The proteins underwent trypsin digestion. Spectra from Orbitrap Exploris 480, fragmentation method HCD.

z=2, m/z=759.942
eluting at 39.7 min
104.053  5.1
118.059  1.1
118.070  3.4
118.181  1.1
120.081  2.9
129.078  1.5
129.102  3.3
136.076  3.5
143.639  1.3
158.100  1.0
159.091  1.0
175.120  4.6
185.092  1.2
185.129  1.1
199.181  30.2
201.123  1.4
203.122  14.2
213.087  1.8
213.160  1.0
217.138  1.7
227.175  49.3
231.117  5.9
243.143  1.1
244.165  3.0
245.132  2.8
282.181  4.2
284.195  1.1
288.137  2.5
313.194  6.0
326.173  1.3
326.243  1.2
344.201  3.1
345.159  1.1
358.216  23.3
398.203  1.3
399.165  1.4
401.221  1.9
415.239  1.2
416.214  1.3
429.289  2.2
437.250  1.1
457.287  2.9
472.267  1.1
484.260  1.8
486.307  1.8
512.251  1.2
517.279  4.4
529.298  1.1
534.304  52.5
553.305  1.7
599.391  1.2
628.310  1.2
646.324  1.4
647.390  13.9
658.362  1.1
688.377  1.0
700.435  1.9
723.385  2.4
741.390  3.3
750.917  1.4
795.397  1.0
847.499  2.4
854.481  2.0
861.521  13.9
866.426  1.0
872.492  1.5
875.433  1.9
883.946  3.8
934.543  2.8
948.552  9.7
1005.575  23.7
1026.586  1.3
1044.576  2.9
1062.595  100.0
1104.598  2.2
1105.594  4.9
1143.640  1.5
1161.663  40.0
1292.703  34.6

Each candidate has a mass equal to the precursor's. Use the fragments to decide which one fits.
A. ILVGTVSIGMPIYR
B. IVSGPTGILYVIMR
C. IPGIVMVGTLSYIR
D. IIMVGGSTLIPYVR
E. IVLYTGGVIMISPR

IIMVGGSTLIPYVR (D). b and y ions that find a matching peak: 4 for A, 2 for B, 1 for C, 15 for D and 4 for E.

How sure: very strong
Assigned peaks: [(104.053, "Imm-M"), (136.076, "Imm-Y"), (175.120, "y1"), (199.181, "a2"), (203.122, "int MV-CO"), (217.138, "int IM-CO"), (227.175, "b2"), (231.117, "int MV"), (245.132, "int IM"), (288.137, "int MVG"), (344.201, "int IMV"), (345.159, "int MVGG"), (358.216, "b3"), (401.221, "int IMVG"), (429.289, "a4"), (437.250, "y3"), (457.287, "b4"), (517.279, "y4-NH3"), (534.304, "y4"), (647.390, "y5"), (658.362, "b7"), (741.390, "b8-H2O"), (854.481, "b9-H2O"), (861.521, "y7"), (872.492, "b9"), (948.552, "y8"), (1005.575, "y9"), (1044.576, "y10-H2O"), (1062.595, "y10"), (1161.663, "y11"), (1292.703, "y12")]